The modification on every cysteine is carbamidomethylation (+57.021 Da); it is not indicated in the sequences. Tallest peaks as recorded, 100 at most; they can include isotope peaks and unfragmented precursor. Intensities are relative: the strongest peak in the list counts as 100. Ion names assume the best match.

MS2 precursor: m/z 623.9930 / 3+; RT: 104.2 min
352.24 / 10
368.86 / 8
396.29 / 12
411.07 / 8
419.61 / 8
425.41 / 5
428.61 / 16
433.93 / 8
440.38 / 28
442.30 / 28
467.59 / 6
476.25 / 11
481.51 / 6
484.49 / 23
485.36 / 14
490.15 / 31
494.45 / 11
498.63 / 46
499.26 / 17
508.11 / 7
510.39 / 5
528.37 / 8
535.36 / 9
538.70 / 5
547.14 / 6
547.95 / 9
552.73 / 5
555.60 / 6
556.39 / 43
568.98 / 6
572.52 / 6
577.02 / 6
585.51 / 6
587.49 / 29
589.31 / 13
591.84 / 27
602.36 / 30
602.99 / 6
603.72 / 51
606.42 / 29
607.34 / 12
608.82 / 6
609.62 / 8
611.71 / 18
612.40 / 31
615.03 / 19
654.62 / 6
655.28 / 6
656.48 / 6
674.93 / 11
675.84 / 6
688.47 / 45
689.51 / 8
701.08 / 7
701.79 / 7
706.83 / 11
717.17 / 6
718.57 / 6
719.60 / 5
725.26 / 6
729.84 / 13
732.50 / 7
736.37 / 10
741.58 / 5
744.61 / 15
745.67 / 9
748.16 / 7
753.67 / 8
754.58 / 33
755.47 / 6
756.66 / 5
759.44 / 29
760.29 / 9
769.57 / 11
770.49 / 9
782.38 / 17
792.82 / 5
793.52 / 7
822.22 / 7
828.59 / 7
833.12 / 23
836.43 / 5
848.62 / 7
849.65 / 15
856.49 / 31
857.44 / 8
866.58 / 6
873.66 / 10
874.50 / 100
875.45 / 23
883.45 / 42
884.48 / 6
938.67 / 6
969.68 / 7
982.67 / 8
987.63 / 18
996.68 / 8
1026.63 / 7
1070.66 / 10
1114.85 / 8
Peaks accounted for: 440.38: y4; 587.49: y5 +F; 688.47: y6 +T; 759.44: y7 +A; 874.50: y8 +D; 987.63: y9 +I; 494.45: y9^2; 736.37: b6; 883.45: b7 +F; 442.30: b7^2; 996.68: b8 +I; 498.63: b8^2; 556.39: b9^2 +D; 591.84: b10^2 +A; 476.25: b4-NH3; 849.65: b15-H2O^2; 760.29: y7 13C; 875.45: y8 13C; 884.48: b7 13C
Interpretation: LNHQQDFIDATFTALK(+8)
Probability correct: 99%
Not ruled out: none
Mods: a heavy SILAC label on K16 | Calculated mass: 1868.9512 Da | Share of listed intensity explained: 38% | Cleavages seen: 7 of 15 | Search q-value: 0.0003 | From protein: Uncharacterized protein (NWMN_0647, A0A0H3K6N5) | Taxon: Staphylococcus aureus | Measured neutral mass: 1868.957 Da

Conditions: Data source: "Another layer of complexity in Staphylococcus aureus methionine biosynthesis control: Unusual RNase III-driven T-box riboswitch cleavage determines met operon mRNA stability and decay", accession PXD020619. Sample species: Staphylococcus aureus subsp. aureus str. Newman. Proteins were cut into peptides with trypsin. Which fragmentation method? CID. Fragment masses are of low resolution, good to about 0.5 m/z.